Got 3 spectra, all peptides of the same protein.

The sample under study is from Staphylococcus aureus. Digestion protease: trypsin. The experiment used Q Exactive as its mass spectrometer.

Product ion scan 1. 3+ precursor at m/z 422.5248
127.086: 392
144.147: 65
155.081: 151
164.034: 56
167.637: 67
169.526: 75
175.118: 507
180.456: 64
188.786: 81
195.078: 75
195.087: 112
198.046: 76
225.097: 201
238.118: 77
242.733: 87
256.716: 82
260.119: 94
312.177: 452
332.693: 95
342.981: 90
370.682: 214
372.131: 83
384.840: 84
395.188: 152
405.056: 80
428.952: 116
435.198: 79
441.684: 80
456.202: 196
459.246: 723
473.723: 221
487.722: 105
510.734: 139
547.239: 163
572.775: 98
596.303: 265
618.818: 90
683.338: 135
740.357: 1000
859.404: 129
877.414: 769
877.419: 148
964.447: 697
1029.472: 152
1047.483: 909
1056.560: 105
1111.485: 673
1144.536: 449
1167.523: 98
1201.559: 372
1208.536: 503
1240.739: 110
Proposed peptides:
* GPM[+15.9949]SHGSHFHR (confidence 99%)
Fragment annotation: 175.12 y1 | 312.18 y2 | 459.25 y3 | 596.30 y4 | 683.34 y5 | 740.36 y6 | 370.68 y6²⁺ | 877.42 y7 | 964.45 y8 | 1111.49 y9 | 1208.54 y10 | 155.08 b2 | 859.40 y7-H2O | 473.72 y8-H2O²⁺ | 1047.48 y9-CH4SO | 547.24 y9-H2O²⁺ | 1144.54 y10-CH4SO | 238.12 b3-CH4SO | 127.09 a2 | 195.09 internal HG | 225.10 internal SH | 372.13 internal M[+15.9949]SH

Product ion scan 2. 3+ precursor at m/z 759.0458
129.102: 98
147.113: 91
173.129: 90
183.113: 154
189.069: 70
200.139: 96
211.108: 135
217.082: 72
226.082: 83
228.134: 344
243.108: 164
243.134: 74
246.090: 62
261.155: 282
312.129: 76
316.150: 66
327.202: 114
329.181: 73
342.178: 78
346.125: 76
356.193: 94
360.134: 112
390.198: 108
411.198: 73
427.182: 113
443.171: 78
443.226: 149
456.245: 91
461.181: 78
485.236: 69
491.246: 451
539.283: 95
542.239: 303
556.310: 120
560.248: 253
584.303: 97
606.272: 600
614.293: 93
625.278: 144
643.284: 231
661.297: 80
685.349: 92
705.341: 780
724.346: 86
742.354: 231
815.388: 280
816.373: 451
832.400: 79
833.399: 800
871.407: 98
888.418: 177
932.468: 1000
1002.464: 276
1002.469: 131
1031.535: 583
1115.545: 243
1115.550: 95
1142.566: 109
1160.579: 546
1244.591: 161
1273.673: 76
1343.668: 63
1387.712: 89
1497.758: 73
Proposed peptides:
* MGGNTVTVQNLEVVQVDTENK (confidence 99%)
Fragment annotation: 147.11 y1 | 261.16 y2 | 390.20 y3 | 491.25 y4 | 606.27 y5 | 705.34 y6 | 833.40 y7 | 932.47 y8 | 1031.54 y9 | 1160.58 y10 | 1273.67 y11 | 1387.71 y12 | 189.07 b2 | 246.09 b3 | 360.13 b4 | 461.18 b5 | 560.25 b6 | 661.30 b7 | 888.42 b9 | 1002.47 b10 | 1115.55 b11 | 1244.59 b12 | 1343.67 b13 | 129.10 y1-H2O | 815.39 y7-H2O | 816.37 y7-NH3 | 1142.57 y10-H2O | 685.35 y12-H2O²⁺ | 1497.76 y13-H2O | 443.17 b5-H2O | 542.24 b6-H2O | 643.28 b7-H2O | 742.35 b8-H2O | 200.14 internal VQ-CO | 217.08 internal DT | 228.13 internal VQ | 243.11 internal QN | 243.13 internal LE | 316.15 internal VDT | 327.20 internal VVQ | 329.18 internal TVQ | 342.18 internal VQN | 346.13 internal DTE | 356.19 internal QNL | 443.23 internal TVQN | 456.25 internal NLEV | 485.24 internal QNLE

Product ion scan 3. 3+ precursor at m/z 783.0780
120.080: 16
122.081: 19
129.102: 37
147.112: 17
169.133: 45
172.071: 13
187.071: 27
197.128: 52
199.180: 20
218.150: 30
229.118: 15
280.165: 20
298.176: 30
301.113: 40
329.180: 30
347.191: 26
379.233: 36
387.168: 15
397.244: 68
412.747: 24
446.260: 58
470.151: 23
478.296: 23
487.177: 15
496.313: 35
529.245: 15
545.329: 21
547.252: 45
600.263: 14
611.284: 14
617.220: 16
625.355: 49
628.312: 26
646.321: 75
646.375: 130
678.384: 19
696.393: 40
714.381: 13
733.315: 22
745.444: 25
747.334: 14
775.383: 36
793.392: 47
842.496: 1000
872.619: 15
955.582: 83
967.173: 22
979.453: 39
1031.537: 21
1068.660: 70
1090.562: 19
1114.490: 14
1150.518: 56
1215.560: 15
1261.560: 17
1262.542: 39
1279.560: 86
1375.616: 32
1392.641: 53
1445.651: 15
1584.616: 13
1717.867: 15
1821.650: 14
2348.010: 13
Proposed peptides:
* IGM[+15.9949]TQVFGENGELIPVTVVEAK (confidence 99%)
Fragment annotation: 147.11 y1 | 218.15 y2 | 347.19 y3 | 446.26 y4 | 545.33 y5 | 646.38 y6 | 745.44 y7 | 842.50 y8 | 955.58 y9 | 478.30 y9²⁺ | 1068.66 y10 | 547.25 b5 | 646.32 b6 | 793.39 b7 | 979.45 b9 | 1150.52 b11 | 1279.56 b12 | 1392.64 b13 | 129.10 y1-H2O | 329.18 y3-H2O | 412.75 y8-H2O²⁺ | 529.25 b5-H2O | 628.31 b6-H2O | 775.38 b7-H2O | 1215.56 b12-CH4SO | 1261.56 b12-H2O | 1262.54 b12-NH3 | 1375.62 b13-NH3 | 169.13 internal PV-CO | 172.07 internal NG | 187.07 internal GE | 197.13 internal PV | 229.12 internal VE | 280.17 internal PVT-H2O | 298.18 internal PVT | 301.11 internal GEN | 397.24 internal PVTV | 496.31 internal PVTVV | 625.36 internal PVTVVE | 120.08 immonium F

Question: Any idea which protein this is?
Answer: Large ribosomal subunit protein uL3 (rplC, P60448).

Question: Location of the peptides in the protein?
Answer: IGMTQVFGENGELIPVTVVEAK (10-31), GPMSHGSHFHR (139-149), MGGNTVTVQNLEVVQVDTENK (173-193).

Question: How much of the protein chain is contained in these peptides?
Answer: The sequence coverage is 54 of 220 residues, equal to 25%.